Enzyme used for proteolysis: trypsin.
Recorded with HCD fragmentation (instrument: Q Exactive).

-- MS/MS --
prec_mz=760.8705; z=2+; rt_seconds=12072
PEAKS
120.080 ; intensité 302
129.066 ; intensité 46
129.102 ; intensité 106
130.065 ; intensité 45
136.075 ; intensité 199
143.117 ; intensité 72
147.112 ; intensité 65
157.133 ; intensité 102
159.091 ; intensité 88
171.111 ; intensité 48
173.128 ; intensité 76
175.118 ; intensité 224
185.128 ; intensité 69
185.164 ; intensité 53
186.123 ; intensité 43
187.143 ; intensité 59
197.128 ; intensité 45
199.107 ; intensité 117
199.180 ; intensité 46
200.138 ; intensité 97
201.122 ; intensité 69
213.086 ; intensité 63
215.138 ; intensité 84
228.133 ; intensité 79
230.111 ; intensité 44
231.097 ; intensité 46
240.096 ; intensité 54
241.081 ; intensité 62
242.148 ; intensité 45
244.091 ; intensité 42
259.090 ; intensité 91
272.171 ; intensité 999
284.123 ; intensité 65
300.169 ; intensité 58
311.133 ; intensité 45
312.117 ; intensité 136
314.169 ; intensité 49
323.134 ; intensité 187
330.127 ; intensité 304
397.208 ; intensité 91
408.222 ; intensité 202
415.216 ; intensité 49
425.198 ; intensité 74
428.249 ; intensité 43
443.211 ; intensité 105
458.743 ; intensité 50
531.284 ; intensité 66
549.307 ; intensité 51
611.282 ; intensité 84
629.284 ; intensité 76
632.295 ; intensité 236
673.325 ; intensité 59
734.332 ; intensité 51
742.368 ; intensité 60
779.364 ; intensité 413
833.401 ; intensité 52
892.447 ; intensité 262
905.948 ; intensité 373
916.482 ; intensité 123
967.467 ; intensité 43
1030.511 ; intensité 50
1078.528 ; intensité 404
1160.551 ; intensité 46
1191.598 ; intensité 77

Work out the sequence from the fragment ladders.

Precursor record: m/z 760.8705 | charge 2+ | neutral mass 1519.726 Da.

Beginning at water plus a proton (19.018), read the y ions from the C-terminus:
y1 175.118: +156.100 = R
y2 272.171: +97.053 = P
y? 632.295: +360.124 = a gap, left open
y? 779.364: +147.069 = F
y? 892.447: +113.083 = L/I
y? 1078.528: +186.081 = W
y? 1191.598: +113.070 = L/I
Mass difference, last y ion to MH+: 329.14 = a gap, left open

Here is the b series, read from the N-terminus and starting from a proton (1.007):
b2 259.090: +258.083 = a gap consistent with E + E
b3 330.127: +71.037 = A
b4 443.211: +113.084 = L/I
b5 629.284: +186.073 = W
b6 742.368: +113.084 = L/I

Reading, N- to C-terminus: (258.083 Da)ALWLF(360.124 Da)PR (unresolved stretches are given as masses). Mass does not tell L from I, so L stands for either.

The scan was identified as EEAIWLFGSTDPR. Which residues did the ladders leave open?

Gap 258.083 -> EE (258.085)
Gap 360.124 -> GSTD (360.128)
The whole peptide comes to 1519.731 Da, against 1519.726 measured.

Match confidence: almost certain
Annotation: {"y1": 175.118, "y2": 272.171, "y6": 632.295, "y7": 779.364, "y8": 892.447, "y9": 1078.528, "y10": 1191.598, "b2": 259.090, "b3": 330.127, "b4": 443.211, "b5": 629.284, "b6": 742.368, "b2-18": 241.081, "b3-18": 312.117, "b4-18": 425.198, "b5-18": 611.282, "a2": 231.097, "a4": 415.216, "int AI-28": 157.133, "int AI": 185.128, "int DP": 213.086, "int IW": 300.169, "int EAI": 314.169, "imm F": 120.080, "imm W": 159.091}